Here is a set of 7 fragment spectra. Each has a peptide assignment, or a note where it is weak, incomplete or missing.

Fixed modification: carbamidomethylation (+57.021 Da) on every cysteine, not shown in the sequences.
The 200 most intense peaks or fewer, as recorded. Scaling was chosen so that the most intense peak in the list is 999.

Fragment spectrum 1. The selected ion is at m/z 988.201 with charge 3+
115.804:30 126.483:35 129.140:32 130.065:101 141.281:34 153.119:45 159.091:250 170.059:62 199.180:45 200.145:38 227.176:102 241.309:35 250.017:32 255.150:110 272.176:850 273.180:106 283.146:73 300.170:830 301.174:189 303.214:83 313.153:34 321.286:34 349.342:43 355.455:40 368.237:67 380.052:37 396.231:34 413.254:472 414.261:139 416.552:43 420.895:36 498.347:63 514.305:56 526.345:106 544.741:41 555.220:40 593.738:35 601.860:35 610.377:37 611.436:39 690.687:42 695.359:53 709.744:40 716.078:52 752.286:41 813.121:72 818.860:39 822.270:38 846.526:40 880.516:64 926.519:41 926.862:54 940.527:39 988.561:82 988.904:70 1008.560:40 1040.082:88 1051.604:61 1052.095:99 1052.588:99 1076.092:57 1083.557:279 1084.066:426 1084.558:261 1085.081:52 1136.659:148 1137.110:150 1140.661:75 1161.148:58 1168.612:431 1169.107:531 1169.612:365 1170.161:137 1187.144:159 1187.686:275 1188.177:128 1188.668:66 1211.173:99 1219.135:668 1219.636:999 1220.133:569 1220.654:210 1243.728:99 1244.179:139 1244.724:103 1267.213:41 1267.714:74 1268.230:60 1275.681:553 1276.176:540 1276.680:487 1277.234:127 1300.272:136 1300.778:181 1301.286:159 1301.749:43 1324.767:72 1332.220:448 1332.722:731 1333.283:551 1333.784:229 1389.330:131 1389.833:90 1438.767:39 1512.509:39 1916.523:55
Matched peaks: 303.21 is y2 +RK, 1008.56 is y8, 1083.56 is y19²⁺, 1168.61 is y21²⁺ +GI, 1219.14 is y22²⁺ +T, 1275.68 is y23²⁺ +L, 1332.22 is y24²⁺ +L, 300.17 is b2 +WL, 413.25 is b3 +L, 526.35 is b4 +L, 1219.64 is y11-CH4SO, 1187.14 is y22-CH4SO²⁺, 272.18 is a2, 498.35 is a4, 199.18 is internal LL-CO, 227.18 is internal LL, 159.09 is immonium W, 273.18 is a2+i, 301.17 is b2+i, 414.26 is b3+i, 1084.07 is y19²⁺+i, 1169.11 is y21²⁺+i, 1169.61 is y21²⁺+2i, 1276.18 is y23²⁺+i, 1276.68 is y23²⁺+2i, 1332.72 is y24²⁺+i
Peptide: WLLLTGISAQQNRVVGAM(ox)QLYSVDRK
Match confidence: 90%
Bond coverage: 7 of 25 | From protein: Clathrin heavy chain 1 (CLTC, Q00610) | Location: 164-189

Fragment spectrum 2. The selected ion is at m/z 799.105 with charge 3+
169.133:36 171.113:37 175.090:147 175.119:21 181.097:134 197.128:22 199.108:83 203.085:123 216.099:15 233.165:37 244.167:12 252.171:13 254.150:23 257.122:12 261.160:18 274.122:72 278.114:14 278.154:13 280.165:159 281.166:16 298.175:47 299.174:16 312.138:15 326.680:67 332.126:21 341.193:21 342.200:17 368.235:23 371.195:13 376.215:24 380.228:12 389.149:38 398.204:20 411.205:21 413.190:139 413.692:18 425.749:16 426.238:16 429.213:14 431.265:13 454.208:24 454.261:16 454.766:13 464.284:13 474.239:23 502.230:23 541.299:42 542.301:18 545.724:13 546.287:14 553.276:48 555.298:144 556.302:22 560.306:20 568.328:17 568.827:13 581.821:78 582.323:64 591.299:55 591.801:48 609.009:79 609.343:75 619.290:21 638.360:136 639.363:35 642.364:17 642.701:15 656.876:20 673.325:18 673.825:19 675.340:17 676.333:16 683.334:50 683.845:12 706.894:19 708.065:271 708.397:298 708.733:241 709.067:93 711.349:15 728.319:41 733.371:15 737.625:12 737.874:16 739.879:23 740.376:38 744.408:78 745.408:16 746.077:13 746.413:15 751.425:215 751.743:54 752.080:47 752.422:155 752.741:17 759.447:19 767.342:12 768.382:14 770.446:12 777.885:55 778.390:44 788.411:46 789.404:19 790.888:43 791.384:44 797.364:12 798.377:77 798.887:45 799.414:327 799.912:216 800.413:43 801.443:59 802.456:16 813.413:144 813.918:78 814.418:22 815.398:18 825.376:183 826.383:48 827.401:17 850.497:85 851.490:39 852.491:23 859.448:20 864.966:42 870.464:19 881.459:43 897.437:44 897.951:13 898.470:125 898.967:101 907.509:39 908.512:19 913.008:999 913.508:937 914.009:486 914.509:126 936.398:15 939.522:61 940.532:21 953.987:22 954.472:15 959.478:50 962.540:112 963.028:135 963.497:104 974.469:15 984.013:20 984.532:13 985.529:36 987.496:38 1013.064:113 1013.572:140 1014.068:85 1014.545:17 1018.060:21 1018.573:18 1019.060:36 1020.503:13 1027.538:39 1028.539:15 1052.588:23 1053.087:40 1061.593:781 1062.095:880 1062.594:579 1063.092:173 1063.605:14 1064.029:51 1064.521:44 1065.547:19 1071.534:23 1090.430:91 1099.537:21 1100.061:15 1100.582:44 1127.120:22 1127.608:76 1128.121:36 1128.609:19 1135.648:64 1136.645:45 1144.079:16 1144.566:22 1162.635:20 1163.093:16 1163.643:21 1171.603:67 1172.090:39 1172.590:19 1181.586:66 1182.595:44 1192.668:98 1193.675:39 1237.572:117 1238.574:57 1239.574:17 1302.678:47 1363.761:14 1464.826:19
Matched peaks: 175.12 is y1 +R, 368.24 is y6²⁺, 656.88 is y12²⁺, 770.45 is y14²⁺ +QV, 913.01 is y17²⁺ +PTS, 962.54 is y18²⁺ +V, 1013.06 is y19²⁺ +T, 1061.59 is y20²⁺ +P, 708.07 is y20³⁺, 1127.12 is y21²⁺ +M, 751.74 is y21³⁺, 274.12 is b2 +(carb)-VM, 1052.59 is y20-H2O²⁺, 1053.09 is y20-NH3²⁺, 454.21 is b4-H2O, 553.28 is b5-H2O, 1065.55 is b10-H2O, 280.17 is internal PTV-H2O, 298.18 is internal PTV, 281.17 is internal PTV-H2O+i, 708.40 is y20³⁺+i, 708.73 is y20³⁺+2i, 709.07 is y20³⁺+3i, 752.08 is y21³⁺+i, 913.51 is y17²⁺+i, 914.01 is y17²⁺+2i, 914.51 is y17²⁺+3i, 1013.57 is y19²⁺+i, 1014.07 is y19²⁺+2i, 1062.10 is y20²⁺+i, 1062.59 is y20²⁺+2i, 1063.09 is y20²⁺+3i
Peptide: (carb)-VMPTVPTSQVTGPPPQPPPIRR
Match confidence: 90%
Bond coverage: 9 of 21 | From protein: AT-rich interactive domain-containing protein 1B (ARID1B, Q8NFD5) | Location: 1653-1674

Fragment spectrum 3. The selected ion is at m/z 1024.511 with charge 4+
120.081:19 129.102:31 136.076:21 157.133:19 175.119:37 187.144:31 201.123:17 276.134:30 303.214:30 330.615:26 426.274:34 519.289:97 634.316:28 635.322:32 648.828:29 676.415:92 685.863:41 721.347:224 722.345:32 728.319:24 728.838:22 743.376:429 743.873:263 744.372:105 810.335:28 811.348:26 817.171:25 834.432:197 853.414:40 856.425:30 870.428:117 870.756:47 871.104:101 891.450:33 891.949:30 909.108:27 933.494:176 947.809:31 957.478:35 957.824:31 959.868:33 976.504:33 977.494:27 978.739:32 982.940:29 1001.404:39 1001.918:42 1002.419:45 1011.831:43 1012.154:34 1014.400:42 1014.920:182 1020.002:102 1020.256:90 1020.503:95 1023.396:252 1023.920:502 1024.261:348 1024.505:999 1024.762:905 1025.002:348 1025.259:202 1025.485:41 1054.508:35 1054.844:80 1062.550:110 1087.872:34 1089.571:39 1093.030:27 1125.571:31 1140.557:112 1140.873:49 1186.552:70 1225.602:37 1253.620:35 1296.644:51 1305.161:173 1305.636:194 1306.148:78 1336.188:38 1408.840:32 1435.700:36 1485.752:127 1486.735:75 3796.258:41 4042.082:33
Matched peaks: 175.12 is y1 +R, 303.21 is y2 +K, 519.29 is y4 +SE, 634.32 is y5 +D, 721.35 is y6 +S, 834.43 is y7 +L, 933.49 is y8 +V, 1062.55 is y9 +E, 1225.60 is y10 +Y, 1296.64 is y11 +A, 648.83 is y11²⁺, 870.43 is y23³⁺, 426.27 is b4, 676.42 is b6 +LH, 685.86 is b12²⁺, 1485.75 is b13 +D, 743.38 is b13²⁺, 891.45 is b16²⁺ +PQA, 1020.00 is b18²⁺ +QE, 1054.51 is b28³⁺, 157.13 is a2, 1024.26 is prec⁴⁺, 201.12 is internal LS, 276.13 is internal FQ, 120.08 is immonium F, 136.08 is immonium Y, 635.32 is y5+i, 722.35 is y6+i, 743.87 is b13²⁺+i, 744.37 is b13²⁺+2i, 870.76 is y23³⁺+i, 891.95 is b16²⁺+i, 1020.50 is b18²⁺+i, 1024.51 is prec⁴⁺+i, 1024.76 is prec⁴⁺+2i, 1054.84 is b28³⁺+i
Peptide: LALQLHPDRNPDDPQAQEKFQDLGAAYEVLSDSEKR isolated at M+1
Match confidence: 75%
Alternative assignments: LALQLHPDRNPDDPQAQEKFQ(deam)DLGAAYEVLSDSEKR - 10%
Deamidation and a 13C precursor both add about 1 Da.
From protein: DnaJ homolog subfamily B member 11 (DNAJB11, Q9UBS4) | Location: 48-83

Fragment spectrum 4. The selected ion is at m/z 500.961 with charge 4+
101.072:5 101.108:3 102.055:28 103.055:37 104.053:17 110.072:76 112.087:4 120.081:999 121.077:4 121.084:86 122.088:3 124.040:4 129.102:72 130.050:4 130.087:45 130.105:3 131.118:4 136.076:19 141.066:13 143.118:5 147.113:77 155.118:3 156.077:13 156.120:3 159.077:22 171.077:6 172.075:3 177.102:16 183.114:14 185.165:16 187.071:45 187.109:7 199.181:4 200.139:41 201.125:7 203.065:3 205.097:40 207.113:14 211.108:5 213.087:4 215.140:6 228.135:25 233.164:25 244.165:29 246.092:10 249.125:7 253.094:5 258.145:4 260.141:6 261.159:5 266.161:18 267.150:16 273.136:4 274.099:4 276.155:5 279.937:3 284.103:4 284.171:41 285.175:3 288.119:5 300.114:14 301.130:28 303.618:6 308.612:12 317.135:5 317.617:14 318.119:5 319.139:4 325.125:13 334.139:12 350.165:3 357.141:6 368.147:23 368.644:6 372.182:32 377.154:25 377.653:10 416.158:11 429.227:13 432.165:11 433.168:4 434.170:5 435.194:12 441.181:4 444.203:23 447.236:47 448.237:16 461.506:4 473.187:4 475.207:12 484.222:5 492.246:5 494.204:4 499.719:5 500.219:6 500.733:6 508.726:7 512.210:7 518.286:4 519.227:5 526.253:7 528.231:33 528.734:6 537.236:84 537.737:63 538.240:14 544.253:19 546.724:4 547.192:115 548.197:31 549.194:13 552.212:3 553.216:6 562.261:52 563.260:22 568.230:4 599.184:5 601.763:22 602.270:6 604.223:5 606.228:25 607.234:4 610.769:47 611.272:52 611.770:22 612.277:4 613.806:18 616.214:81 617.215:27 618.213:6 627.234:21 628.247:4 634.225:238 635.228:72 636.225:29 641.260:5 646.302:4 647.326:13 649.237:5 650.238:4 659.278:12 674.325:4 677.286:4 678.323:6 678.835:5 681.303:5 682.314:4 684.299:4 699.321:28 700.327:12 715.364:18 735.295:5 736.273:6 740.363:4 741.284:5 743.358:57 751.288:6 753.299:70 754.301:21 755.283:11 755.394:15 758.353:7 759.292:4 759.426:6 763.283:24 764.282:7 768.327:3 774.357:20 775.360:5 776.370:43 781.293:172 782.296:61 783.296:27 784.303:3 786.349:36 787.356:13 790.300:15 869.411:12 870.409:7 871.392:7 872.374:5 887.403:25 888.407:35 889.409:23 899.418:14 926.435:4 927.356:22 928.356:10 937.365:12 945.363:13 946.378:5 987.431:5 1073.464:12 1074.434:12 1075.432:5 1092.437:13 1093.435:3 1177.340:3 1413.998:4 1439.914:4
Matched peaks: 147.11 is y1 +K, 284.17 is y2 +H, 447.24 is y3 +Y, 562.26 is y4 +N(deam), 699.32 is y5 +H, 350.17 is y5²⁺, 786.35 is y6 +S, 887.40 is y7 +T, 444.20 is y7²⁺, 508.73 is y8²⁺ +E, 1073.46 is y9 +G, 537.24 is y9²⁺, 610.77 is y10²⁺ +F, 684.30 is y11²⁺ +F, 317.14 is b2 +CR, 432.17 is b3 +D, 547.19 is b4 +D, 274.10 is b4²⁺, 634.23 is b5 +S, 317.62 is b5²⁺, 781.29 is b6 +F, 129.10 is y1-H2O, 130.09 is y1-NH3, 266.16 is y2-H2O, 429.23 is y3-H2O, 544.25 is y4-H2O, 435.19 is y7-H2O²⁺, 528.23 is y9-H2O²⁺, 601.76 is y10-H2O²⁺, 300.11 is b2-NH3, 616.21 is b5-H2O, 308.61 is b5-H2O²⁺, 763.28 is b6-H2O, 606.23 is a5, 753.30 is a6, 159.08 is internal GE-CO, 177.10 is internal FG-CO, 187.07 is internal GE, 203.07 is internal DS, 205.10 is internal FG, 253.09 is internal HN(deam), 273.14 is internal YH-CO, 288.12 is internal GET, 301.13 is internal YH, 334.14 is internal FGE, 416.16 is internal HN(deam)Y, 553.22 is internal HN(deam)YH, 101.11 is immonium K, 102.06 is immonium E, 110.07 is immonium H, 112.09 is immonium R-NH3, 120.08 is immonium F, 136.08 is immonium Y, 121.08 is immonium F+i, 122.09 is immonium F+2i, 130.11 is y1-H2O+i, 285.18 is y2+i, 318.12 is b5²⁺+i, 433.17 is b3+i, 448.24 is y3+i, 528.73 is y9-H2O²⁺+i, 537.74 is y9²⁺+i, 538.24 is y9²⁺+2i, 548.20 is b4+i, 563.26 is y4+i, 602.27 is y10-H2O²⁺+i, 607.23 is a5+i, 611.27 is y10²⁺+i, 611.77 is y10²⁺+2i, 617.22 is b5-H2O+i, 618.21 is b5-H2O+2i, 635.23 is b5+i, 700.33 is y5+i, 754.30 is a6+i, 764.28 is b6-H2O+i, 782.30 is b6+i, 783.30 is b6+2i, 784.30 is b6+3i, 787.36 is y6+i
Peptide: CRDDSFFGETSHN(deam)YHK
Match confidence: 99%
Bond coverage: 14 of 15 | From protein: Matrin-3 (MATR3, P43243) | Location: 230-245

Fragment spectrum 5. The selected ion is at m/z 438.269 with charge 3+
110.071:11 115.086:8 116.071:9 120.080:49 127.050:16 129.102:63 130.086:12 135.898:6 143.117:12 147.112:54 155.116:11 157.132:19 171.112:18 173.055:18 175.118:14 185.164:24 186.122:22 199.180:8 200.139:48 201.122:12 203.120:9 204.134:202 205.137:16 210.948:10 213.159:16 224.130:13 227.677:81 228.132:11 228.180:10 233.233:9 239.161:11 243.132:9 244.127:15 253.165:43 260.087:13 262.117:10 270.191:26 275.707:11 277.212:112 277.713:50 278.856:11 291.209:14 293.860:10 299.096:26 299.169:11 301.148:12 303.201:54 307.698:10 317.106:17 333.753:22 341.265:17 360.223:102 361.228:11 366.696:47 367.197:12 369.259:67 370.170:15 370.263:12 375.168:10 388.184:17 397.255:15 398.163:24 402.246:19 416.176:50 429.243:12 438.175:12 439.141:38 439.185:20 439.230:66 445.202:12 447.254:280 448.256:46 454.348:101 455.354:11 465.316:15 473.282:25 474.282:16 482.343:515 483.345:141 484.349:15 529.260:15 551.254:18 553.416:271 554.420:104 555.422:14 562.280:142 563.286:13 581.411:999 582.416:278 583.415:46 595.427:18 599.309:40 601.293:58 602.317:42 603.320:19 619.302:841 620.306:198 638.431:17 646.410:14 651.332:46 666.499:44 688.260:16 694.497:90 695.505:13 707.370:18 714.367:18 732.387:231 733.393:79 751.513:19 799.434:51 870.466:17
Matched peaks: 147.11 is y1 +K, 204.13 is y2 +G, 303.20 is y3 +V, 360.22 is y4 +G, 447.25 is y5 +S, 224.13 is y5²⁺, 562.28 is y6 +D, 619.30 is y7 +G, 732.39 is y8 +L, 366.70 is y8²⁺, 129.10 is y1-H2O, 130.09 is y1-NH3, 186.12 is y2-H2O, 429.24 is y5-H2O, 601.29 is y7-H2O, 301.15 is y7-H2O²⁺, 143.12 is internal LG-CO, 171.11 is internal LG, 173.06 is internal GD, 185.16 is internal VL-CO, 213.16 is internal VL, 244.13 is internal SGV, 260.09 is internal GDS, 317.11 is internal GDSG, 205.14 is y2+i, 361.23 is y4+i, 367.20 is y8²⁺+i, 448.26 is y5+i, 563.29 is y6+i, 620.31 is y7+i, 733.39 is y8+i
Peptide: (ac)-VKVLVLGDSGVGK
Match confidence: 90%
Bond coverage: 8 of 12 | From protein: Rab-like protein 3 (RABL3, Q5HYI8) | Location: 7-19

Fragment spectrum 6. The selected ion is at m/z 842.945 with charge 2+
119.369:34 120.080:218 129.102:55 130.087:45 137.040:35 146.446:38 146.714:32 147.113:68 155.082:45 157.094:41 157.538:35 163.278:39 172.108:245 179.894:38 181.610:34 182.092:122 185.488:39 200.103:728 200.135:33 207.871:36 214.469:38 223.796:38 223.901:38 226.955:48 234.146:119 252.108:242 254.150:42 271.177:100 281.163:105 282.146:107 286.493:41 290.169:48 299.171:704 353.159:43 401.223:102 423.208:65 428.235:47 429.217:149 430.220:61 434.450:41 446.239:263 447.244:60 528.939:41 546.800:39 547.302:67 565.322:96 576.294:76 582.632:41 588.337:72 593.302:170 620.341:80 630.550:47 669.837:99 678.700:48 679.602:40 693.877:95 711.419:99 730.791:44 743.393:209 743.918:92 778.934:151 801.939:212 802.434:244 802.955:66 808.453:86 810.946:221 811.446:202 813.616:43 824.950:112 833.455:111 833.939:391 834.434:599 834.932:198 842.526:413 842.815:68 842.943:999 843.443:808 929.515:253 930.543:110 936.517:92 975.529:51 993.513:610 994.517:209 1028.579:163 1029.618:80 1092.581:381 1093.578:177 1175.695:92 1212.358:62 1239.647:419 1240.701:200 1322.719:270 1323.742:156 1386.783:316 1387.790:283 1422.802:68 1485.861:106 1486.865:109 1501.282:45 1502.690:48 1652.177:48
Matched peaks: 147.11 is y1 +K, 234.15 is y2 +S, 993.51 is y9, 1092.58 is y10 +V, 546.80 is y10²⁺, 1239.65 is y11 +F, 620.34 is y11²⁺, 693.88 is y12²⁺ +F, 743.39 is y13²⁺ +V, 200.10 is b2 +QA, 299.17 is b3 +V, 446.24 is b4 +F, 593.30 is b5 +F, 669.84 is b12²⁺, 129.10 is y1-H2O, 130.09 is y1-NH3, 929.52 is y9-CH4SO, 1028.58 is y10-CH4SO, 1322.72 is y12-CH4SO, 182.09 is b2-H2O, 281.16 is b3-H2O, 282.15 is b3-NH3, 428.24 is b4-H2O, 429.22 is b4-NH3, 172.11 is a2, 271.18 is a3, 810.95 is prec-CH4SO²⁺, 833.94 is prec-H2O²⁺, 834.43 is prec-NH3²⁺, 842.94 is prec²⁺, 120.08 is immonium F, 430.22 is b4-NH3+i, 447.24 is b4+i, 811.45 is prec-CH4SO²⁺+i, 834.93 is prec-NH3²⁺+i, 843.44 is prec²⁺+i, 994.52 is y9+i, 1093.58 is y10+i
Peptide: QAVFFVGQSARM(ox)ISK
Match confidence: 99%
Bond coverage: 8 of 14 | From protein: Structural maintenance of chromosomes flexible hinge domain-containing protein 1 (SMCHD1, A6NHR9) | Location: 241-255

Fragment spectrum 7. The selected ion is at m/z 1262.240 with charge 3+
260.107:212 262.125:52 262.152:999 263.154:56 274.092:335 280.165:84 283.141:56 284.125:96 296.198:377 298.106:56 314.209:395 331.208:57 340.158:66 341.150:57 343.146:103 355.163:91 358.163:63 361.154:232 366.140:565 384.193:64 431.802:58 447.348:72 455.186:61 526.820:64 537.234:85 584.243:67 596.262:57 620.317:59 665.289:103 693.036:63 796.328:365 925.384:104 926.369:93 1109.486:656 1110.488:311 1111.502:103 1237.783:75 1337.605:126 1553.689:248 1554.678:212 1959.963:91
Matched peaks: 262.15 is y2 +SR, 665.29 is y6, 796.33 is y7 +M, 1109.49 is y10 +ALE, 1337.61 is y12 +ID, 1553.69 is y14 +SE, 314.21 is b3 +LVT, 296.20 is b3-H2O, 260.11 is internal MQ, 343.15 is internal TMQ-H2O, 358.16 is internal EVE, 361.15 is internal TMQ, 263.15 is y2+i, 1110.49 is y10+i
Peptide: LVTMQTAGN(deam)EVELENAADESKSEIDALEMSSNDSR
Match confidence: 25%
Alternative assignments: LVTMQTAGNEVELEN(deam)AADESKSEIDALEMSSNDSR - 20%; LVTMQ(deam)TAGNEVELENAADESKSEIDALEMSSNDSR - 10%; another sequence or form - 45%
Positional isomers that this scan does not fully resolve.

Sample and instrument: The sample was obtained from Homo sapiens. Digest: trypsin. Frag. method: HCD.